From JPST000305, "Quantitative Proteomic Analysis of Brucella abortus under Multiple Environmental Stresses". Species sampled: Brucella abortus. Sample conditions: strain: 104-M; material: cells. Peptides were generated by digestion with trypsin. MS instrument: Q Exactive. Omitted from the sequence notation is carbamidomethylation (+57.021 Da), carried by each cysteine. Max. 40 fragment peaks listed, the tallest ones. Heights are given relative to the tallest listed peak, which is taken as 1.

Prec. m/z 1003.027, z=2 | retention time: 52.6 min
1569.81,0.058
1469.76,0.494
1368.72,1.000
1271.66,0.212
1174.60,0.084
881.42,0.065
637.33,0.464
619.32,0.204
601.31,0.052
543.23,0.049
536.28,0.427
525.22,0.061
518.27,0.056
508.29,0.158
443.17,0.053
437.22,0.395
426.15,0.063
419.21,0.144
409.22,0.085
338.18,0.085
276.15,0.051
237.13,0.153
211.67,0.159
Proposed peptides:
1. EAVHVTPPPQAGFADLVEK (0.90)
PTMs: none
Elemental formula: C91H141N23O28
Monoisotopic mass: 2004.0316 Da
Share of listed intensity explained: 87%
Bonds covered: 5 of 18
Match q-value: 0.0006
From protein: Probable periplasmic serine endoprotease DegP-like (htrA, P0C114)
Position in protein: 41-59
Protein's organism: Brucella abortus
Precursor neutral mass: 2004.039 Da
Cleavage: one end was not made by the enzyme
Ions assigned: {"237.13": "int. VH", "338.18": "int. HVT", "409.22": "a4", "419.21": "b4-H2O", "437.22": "b4", "508.29": "a5", "518.27": "b5-H2O", "536.28": "b5", "619.32": "b6-H2O", "637.33": "b6", "1174.60": "y11", "1271.66": "y12", "1368.72": "y13", "1469.76": "y14"}